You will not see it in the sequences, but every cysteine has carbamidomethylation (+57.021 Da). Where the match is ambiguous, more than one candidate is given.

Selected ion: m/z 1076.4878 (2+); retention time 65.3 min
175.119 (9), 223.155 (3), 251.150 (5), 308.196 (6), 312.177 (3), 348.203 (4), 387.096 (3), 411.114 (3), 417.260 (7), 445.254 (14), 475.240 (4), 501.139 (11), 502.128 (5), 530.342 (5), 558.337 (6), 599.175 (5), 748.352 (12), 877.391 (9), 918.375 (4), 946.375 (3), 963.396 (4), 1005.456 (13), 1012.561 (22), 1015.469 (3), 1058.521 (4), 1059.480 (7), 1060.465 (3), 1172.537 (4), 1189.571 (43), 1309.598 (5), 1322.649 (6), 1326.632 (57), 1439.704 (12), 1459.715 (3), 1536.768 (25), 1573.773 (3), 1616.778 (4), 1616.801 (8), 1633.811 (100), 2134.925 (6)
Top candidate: QDCDPPLHIAQECLYHR
Confidence: 75%
Precursor neutral mass: 2150.961 Da
Assignments:
y1: 175.119
LH-CO internal: 223.155
LH internal: 251.150
PPL internal: 308.196
y2: 312.177
PLH internal: 348.203
b3-NH3: 387.096
PPLH internal: 445.254
y3: 475.240
b4-H2O: 501.139
b4-NH3: 502.128
PPLHI internal: 558.337
b5-NH3: 599.175
y5: 748.352
y6: 877.391
b8-NH3: 946.375
b8: 963.396
y7: 1005.456
y9-NH3: 1172.537
y9: 1189.571
y10-NH3: 1309.598
y10: 1326.632
y11: 1439.704
y12: 1536.768
y13-NH3: 1616.801
y13: 1633.811

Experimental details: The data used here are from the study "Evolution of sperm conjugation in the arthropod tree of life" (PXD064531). Recorded for this sample: organism: Cuerna striata; material: spermatostyles (pooled from several males); extract: SDS-PAGE gel slice, in-gel tryptic digest; fraction: gel slice 3. Proteins were cut into peptides with trypsin. Instrument of acquisition: Orbitrap Fusion Lumos.